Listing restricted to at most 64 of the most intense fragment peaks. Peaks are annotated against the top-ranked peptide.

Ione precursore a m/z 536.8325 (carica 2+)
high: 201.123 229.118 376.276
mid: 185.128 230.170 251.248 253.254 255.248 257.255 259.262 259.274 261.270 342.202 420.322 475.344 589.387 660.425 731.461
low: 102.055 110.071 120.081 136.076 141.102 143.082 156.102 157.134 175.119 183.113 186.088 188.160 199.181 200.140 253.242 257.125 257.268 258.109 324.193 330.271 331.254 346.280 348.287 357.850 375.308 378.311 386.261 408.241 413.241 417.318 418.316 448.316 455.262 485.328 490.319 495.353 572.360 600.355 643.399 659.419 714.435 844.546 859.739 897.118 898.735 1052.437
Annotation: 376.276: y1 +K(tmt) | 475.344: y2 +V | 589.387: y3 +N | 660.425: y4 +A | 731.461: y5 +A | 844.546: y6 +L | 229.118: b2 +DL | 342.202: b3 +L | 413.241: b4 +A | 572.360: y3-NH3 | 643.399: y4-NH3 | 714.435: y5-NH3 | 324.193: b3-H2O | 201.123: a2 | 143.082: internal-AA | 157.134: internal-LA-CO | 185.128: internal-LA | 186.088: internal-AN | 257.125: internal-AAN | 230.170: tag ion
Ranking: {"DLLAANVK(tmt)": 0.99}
Mods: a TMT 6/10/11-plex tag on K8
Chemical formula: C45[13C]4H86N11[15N]O14
Share of listed intensity explained: 53%
Backbone bonds with an ion: 6 of 7
Protein: Malate dehydrogenase (MGAL_10B049307, Q3S892)
Residues: 100-107
Order not fixed by the main ion series: D1-L2

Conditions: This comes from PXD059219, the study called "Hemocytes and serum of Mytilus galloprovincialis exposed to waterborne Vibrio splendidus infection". The sample was prepared from Mytilus galloprovincialis. Sample conditions: run type: fraction series; material: hemocytes; tmt mix: 5 control and 5 Vibrio splendidus infected pools; fraction: high pH fraction 3. The proteins had been digested by trypsin. The measurements were made on LTQ Orbitrap Elite.